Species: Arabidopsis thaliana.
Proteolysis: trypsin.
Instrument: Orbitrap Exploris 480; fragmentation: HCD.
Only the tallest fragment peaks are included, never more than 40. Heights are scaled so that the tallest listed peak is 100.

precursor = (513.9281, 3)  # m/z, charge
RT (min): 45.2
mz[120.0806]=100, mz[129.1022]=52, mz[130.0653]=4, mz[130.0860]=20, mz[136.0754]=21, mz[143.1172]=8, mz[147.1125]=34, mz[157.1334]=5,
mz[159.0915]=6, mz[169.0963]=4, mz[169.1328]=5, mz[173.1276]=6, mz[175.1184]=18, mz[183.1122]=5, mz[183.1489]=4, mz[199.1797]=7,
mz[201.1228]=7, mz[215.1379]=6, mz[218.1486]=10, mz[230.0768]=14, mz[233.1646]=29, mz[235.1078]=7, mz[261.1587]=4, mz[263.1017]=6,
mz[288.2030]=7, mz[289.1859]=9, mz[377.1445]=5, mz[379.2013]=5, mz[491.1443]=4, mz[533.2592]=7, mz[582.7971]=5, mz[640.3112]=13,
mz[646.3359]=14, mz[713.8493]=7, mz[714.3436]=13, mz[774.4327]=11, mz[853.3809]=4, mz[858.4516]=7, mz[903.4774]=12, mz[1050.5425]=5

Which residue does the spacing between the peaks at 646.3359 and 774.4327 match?
Observed difference: 128.0968. Matching residue: lysine (K). Residue mass: 128.0950.

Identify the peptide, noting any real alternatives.
LFDNFEKLEDAAK
Probability: 99%

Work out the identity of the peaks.
imm F at 120.0806; y1-H2O at 129.1022; y1-NH3 at 130.0860; y1 at 147.1125; y2-NH3 at 201.1228; y2 at 218.1486; int DN at 230.0768; a2 at 233.1646; int FD-CO at 235.1078; b2 at 261.1587; int FD at 263.1017; y3 at 289.1859; int FDN at 377.1445; y5 at 533.2592; y10^2 at 582.7971; y11^2 at 640.3112; y6 at 646.3359; y12^2 at 713.8493; y7 at 774.4327; y8 at 903.4774; y9 at 1050.5425

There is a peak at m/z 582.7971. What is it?
m/z 582.7971: y10^2, the last 10 residues (NFEKLEDAAK), charge 2+.